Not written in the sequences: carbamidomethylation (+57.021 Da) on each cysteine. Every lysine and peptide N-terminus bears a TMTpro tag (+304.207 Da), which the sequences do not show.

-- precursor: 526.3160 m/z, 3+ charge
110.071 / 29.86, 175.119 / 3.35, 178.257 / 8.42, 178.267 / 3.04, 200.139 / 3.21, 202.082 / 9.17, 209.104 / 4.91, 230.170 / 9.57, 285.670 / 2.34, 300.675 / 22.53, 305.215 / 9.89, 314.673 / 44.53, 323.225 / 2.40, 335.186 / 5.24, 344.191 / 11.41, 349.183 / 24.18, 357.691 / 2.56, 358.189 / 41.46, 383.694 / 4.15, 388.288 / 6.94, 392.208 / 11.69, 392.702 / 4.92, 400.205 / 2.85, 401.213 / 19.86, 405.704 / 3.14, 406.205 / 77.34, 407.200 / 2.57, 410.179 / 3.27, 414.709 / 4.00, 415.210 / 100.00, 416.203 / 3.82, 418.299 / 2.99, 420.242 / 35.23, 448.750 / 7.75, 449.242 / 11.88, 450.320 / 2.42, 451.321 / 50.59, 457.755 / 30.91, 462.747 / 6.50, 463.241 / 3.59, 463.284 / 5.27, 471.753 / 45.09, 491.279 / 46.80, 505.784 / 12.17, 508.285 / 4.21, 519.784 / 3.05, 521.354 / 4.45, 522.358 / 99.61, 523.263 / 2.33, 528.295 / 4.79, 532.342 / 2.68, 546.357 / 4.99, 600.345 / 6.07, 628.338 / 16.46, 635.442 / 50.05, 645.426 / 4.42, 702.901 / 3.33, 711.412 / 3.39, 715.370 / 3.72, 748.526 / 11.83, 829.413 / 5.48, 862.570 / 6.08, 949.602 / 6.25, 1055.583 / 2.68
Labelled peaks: 110.071 H immonium; 202.082 internal SN; 209.104 internal AH; 305.215 intact tag; 314.673 b3++; 349.183 b4-H2O++; 358.189 b4++; 406.205 b5-H2O++; 410.179 internal AHSN; 415.210 b5++; 420.242 b1; 451.321 y1; 462.747 b6-H2O++; 463.241 b6-NH3++; 463.284 a2; 471.753 b6++; 491.279 b2; 519.784 b7-NH3++; 522.358 y2; 528.295 b7++; 600.345 a3; 628.338 b3; 635.442 y3; 715.370 b4; 748.526 y4; 829.413 b5; 862.570 y5; 949.602 y6; 1055.583 b7
Leading candidate: DAHSNLLAK - 99%
Theoretical neutral mass: 1575.9230 Da | Share of listed intensity explained: 76% | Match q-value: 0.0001 | Protein: Protein NipSnap homolog 2 (Nipsnap2, O55126) | Organism: Mus musculus | Neutral mass: 1575.926 Da | Residues the ladder does not order: none

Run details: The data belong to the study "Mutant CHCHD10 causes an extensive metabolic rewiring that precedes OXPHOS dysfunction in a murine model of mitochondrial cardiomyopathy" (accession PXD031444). This sample is of Mus musculus origin. Conditions of this sample: material: heart. Cleaved with trypsin. Which instrument and fragmentation? Orbitrap Fusion Lumos and HCD.